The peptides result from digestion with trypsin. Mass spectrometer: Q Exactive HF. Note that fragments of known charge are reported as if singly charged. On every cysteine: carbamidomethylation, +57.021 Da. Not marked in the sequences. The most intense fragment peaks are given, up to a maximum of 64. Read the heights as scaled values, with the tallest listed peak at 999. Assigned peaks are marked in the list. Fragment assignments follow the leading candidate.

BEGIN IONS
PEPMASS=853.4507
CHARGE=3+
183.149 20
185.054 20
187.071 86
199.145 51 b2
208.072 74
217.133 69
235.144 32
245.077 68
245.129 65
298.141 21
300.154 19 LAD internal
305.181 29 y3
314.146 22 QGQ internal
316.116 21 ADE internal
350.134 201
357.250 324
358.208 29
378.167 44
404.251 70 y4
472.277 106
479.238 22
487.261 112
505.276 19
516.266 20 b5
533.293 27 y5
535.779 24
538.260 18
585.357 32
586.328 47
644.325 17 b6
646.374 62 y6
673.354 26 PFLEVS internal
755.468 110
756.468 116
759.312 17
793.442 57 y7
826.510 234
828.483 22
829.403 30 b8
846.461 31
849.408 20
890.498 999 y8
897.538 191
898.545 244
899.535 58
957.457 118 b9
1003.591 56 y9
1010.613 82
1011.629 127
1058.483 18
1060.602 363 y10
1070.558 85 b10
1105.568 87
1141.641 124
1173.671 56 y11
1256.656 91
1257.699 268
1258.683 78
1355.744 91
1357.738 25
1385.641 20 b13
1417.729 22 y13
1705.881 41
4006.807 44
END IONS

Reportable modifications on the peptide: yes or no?
No.

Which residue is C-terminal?
K, lysine.

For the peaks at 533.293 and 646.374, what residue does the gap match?
They sit 113.081 apart, and that matches leucine or isoleucine (L/I) (residue mass 113.084).

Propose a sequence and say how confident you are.
VVSTEQGQQLADELGIPFLEVSAK [high]

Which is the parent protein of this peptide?
GTP-binding protein SAS1 (BJF96_g7915, A0A2J8DSJ7), residues 132 to 155.

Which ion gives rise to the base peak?
m/z 890.498 is assigned as y8, that is, the last 8 residues (PFLEVSAK), charge 1+.

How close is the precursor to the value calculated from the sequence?
Compared with the calculated m/z (853.4498), the error amounts to +1.1 ppm.